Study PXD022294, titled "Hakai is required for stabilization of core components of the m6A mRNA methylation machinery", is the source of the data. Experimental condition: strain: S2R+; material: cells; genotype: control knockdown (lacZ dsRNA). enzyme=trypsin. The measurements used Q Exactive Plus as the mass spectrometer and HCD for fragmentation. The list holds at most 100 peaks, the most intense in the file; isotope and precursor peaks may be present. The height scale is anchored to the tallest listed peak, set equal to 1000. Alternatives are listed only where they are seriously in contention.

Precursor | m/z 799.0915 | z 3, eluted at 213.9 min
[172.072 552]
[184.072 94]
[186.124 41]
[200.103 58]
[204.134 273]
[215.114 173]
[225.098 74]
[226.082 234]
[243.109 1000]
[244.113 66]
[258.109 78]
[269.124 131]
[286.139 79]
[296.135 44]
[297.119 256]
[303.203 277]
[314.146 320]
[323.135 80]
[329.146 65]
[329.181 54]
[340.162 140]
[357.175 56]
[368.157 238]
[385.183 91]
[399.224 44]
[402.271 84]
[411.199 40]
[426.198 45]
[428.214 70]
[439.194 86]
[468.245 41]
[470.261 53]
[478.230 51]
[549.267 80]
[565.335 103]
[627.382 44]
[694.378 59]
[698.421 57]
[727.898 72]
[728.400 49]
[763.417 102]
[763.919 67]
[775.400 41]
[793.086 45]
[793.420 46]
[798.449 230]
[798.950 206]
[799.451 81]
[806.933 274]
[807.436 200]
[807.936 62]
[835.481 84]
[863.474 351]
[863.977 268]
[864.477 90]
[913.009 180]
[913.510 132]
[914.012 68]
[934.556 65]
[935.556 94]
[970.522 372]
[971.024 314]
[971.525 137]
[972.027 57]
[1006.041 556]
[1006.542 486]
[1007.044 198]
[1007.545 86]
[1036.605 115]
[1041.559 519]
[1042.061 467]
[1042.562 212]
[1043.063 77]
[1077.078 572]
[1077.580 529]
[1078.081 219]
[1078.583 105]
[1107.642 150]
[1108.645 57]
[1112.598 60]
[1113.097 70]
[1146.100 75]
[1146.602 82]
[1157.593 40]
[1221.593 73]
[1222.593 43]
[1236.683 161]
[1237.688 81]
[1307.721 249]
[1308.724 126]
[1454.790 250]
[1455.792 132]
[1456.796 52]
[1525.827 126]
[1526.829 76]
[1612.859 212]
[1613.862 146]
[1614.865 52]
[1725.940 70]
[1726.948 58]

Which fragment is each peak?
204.134 y2 +GK, 303.203 y3 +V, 402.271 y4 +V, 565.335 y5 +Y, 694.378 y6 +E, 935.556 y8 +KL, 1036.605 y9 +T, 1107.642 y10 +A, 1236.683 y11 +E, 1307.721 y12 +A, 1454.790 y13 +F, 727.898 y13^2+, 1525.827 y14 +A, 763.417 y14^2+, 1612.859 y15 +S, 806.933 y15^2+, 1725.940 y16 +L, 863.474 y16^2+, 913.009 y17^2+ +V, 970.522 y18^2+ +D, 1006.041 y19^2+ +A, 1041.559 y20^2+ +A, 1077.078 y21^2+ +A, 1112.598 y22^2+ +A, 172.072 b2 +NG, 243.109 b3 +A, 314.146 b4 +A, 385.183 b5 +A, 186.124 y2-H2O, 225.098 b3-H2O, 226.082 b3-NH3, 296.135 b4-H2O, 297.119 b4-NH3, 368.157 b5-NH3, 439.194 b6-NH3, 215.114 a3, 793.086 precursor-H2O^3+, 200.103 internal GAA, 258.109 internal AAD, 286.139 internal ADV, 329.146 internal AAAD, 357.175 internal AADV, 399.224 internal ADVL, 244.113 b3 isotope, 728.400 y13^2+ isotope, 763.919 y14^2+ isotope, 793.420 precursor-H2O^3+ isotope, 807.436 y15^2+ isotope, 807.936 y15^2+ 2nd isotope, 863.977 y16^2+ isotope, 864.477 y16^2+ 2nd isotope, 913.510 y17^2+ isotope, 914.012 y17^2+ 2nd isotope, 971.024 y18^2+ isotope, 971.525 y18^2+ 2nd isotope, 972.027 y18^2+ 3rd isotope, 1006.542 y19^2+ isotope, 1007.044 y19^2+ 2nd isotope, 1007.545 y19^2+ 3rd isotope, 1042.061 y20^2+ isotope, 1042.562 y20^2+ 2nd isotope, 1043.063 y20^2+ 3rd isotope, 1077.580 y21^2+ isotope, 1078.081 y21^2+ 2nd isotope, 1078.583 y21^2+ 3rd isotope, 1108.645 y10 isotope, 1113.097 y22^2+ isotope, 1237.688 y11 isotope, 1308.724 y12 isotope, 1455.792 y13 isotope, 1456.796 y13 2nd isotope, 1526.829 y14 isotope, 1613.862 y15 isotope, 1614.865 y15 2nd isotope, 1726.948 y16 isotope

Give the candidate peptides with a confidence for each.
{"NGAAAADVLSAFAEATKLEYVVGK": "99%"}